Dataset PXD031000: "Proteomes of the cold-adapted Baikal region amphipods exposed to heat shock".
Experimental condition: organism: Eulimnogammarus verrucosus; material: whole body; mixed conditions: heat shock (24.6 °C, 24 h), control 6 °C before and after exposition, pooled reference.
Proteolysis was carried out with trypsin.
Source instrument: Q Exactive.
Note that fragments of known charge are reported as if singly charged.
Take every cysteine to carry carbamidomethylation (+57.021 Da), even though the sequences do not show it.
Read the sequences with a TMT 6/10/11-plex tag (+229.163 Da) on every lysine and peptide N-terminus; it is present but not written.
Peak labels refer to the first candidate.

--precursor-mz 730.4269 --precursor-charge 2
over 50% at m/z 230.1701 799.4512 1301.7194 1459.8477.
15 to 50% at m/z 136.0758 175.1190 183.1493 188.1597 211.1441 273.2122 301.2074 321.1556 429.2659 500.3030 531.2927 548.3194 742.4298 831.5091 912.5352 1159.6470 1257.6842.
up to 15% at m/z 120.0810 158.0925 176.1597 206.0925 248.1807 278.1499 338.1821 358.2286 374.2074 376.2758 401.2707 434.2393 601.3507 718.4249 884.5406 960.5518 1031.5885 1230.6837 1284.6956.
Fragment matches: {"175.1190": "y1 +R", "338.1821": "y2 +Y", "548.3194": "y4 +PL", "718.4249": "y6 +GL", "831.5091": "y7 +L", "960.5518": "y8 +E", "1031.5885": "y9 +A", "1159.6470": "y11 +GA", "301.2074": "b1 +A", "358.2286": "b2 +G", "429.2659": "b3 +A", "500.3030": "b4 +A", "742.4298": "b6 +EL", "799.4512": "b7 +G", "912.5352": "b8 +L", "158.0925": "y1-17", "321.1556": "y2-17", "434.2393": "y3-17", "531.2927": "y4-17", "273.2122": "a1", "401.2707": "a3", "884.5406": "a8", "1459.8477": "precursor", "183.1493": "internal LP-28", "211.1441": "internal LP", "374.2074": "internal PLY", "136.0758": "imm(Y)", "230.1701": "cleaved tag"}
Assignment: AGAAELGLPLYR
Estimated probability: 0.99
PTMs: only the fixed ones
Calculated mass: 1458.8398 Da
Share of listed intensity explained: 73%
Bonds covered: 10 of 11
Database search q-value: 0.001
Residues whose order the peaks leave open: P9-L10